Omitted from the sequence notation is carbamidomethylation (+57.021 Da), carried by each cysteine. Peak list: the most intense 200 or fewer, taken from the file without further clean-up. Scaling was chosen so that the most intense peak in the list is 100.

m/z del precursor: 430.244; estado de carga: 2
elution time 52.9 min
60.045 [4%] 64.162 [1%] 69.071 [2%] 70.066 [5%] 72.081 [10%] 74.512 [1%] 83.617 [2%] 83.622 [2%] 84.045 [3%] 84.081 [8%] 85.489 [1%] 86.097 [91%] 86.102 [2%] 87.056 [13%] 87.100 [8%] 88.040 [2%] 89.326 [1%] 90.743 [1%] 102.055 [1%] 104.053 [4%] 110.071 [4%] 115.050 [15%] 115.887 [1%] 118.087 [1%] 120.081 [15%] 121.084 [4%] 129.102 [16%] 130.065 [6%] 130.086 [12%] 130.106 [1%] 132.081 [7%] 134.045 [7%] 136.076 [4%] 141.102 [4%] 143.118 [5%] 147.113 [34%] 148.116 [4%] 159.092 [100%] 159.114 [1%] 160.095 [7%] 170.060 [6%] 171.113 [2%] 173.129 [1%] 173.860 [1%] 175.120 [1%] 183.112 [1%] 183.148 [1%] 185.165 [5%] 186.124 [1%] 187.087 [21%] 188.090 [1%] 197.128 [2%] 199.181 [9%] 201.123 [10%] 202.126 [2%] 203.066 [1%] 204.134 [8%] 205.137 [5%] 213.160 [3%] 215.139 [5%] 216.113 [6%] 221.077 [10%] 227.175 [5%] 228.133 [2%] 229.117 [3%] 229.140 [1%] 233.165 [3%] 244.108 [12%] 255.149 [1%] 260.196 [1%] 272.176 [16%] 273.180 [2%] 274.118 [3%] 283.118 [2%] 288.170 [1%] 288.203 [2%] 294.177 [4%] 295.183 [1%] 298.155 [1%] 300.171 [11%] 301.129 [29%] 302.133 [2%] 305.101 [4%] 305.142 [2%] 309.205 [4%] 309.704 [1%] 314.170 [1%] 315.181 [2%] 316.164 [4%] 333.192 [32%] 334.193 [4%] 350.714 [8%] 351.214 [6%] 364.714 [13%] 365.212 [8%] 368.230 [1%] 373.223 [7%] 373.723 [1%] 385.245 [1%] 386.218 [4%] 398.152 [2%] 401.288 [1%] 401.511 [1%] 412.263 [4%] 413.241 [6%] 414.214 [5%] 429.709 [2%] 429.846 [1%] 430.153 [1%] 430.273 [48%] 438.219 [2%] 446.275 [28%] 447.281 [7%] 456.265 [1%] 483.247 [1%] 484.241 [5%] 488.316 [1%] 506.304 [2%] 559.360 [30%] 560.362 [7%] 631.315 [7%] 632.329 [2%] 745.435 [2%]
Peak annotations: y1 +K = 147.113 | y2 +W = 333.192 | y3 +L = 446.275 | y4 +I = 559.360 | y5 +W = 745.435 | y5(2+) = 373.223 | b2 +GG = 115.050 | b3 +W = 301.129 | b4 +I = 414.214 | y1-H2O = 129.102 | y1-NH3 = 130.086 | y2-H2O = 315.181 | y2-NH3 = 316.164 | y5-NH3(2+) = 364.714 | b3-H2O = 283.118 | a2 = 87.056 | a4 = 386.218 | internal IL-CO = 199.181 | internal GW-CO = 216.113 | internal IL = 227.175 | internal GW = 244.108 | internal WI-CO = 272.176 | internal WI = 300.171 | immonium K-NH3 = 84.081 | immonium L/I = 86.097 | immonium W = 159.092 | immonium L/I M+1 = 87.100 | y1-H2O M+1 = 130.106 | y1 M+1 = 148.116 | immonium W M+1 = 160.095 | internal WI-CO M+1 = 273.180 | b3 M+1 = 302.133 | y2 M+1 = 334.193 | y5-NH3(2+) M+1 = 365.212 | y5(2+) M+1 = 373.723 | y3 M+1 = 447.281 | y4 M+1 = 560.362
Assignment: GGWILWK
Posterior probability: 98%
Lower-ranked matches: none found
Monoisotopic mass: 858.4752 Da
Bonds covered: 5 of 6
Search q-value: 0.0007
From protein: Transmembrane protein 208 (PSYICH_LOCUS1288, A0A9P0CGQ2)
Position in protein: 132-138
Protein's organism: Psylliodes chrysocephalus
Measured neutral mass: 858.473 Da

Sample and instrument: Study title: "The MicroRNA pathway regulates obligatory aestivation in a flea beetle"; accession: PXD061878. The biological material was derived from Psylliodes chrysocephalus. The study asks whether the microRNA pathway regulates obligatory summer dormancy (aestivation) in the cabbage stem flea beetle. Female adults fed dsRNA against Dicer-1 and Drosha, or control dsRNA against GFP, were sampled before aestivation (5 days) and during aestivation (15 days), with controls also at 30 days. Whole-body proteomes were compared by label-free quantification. Recorded for this sample: material: whole body, adult females (pool of 4). Enzyme: trypsin. For these measurements the instrument was Q Exactive and fragmentation was done by HCD.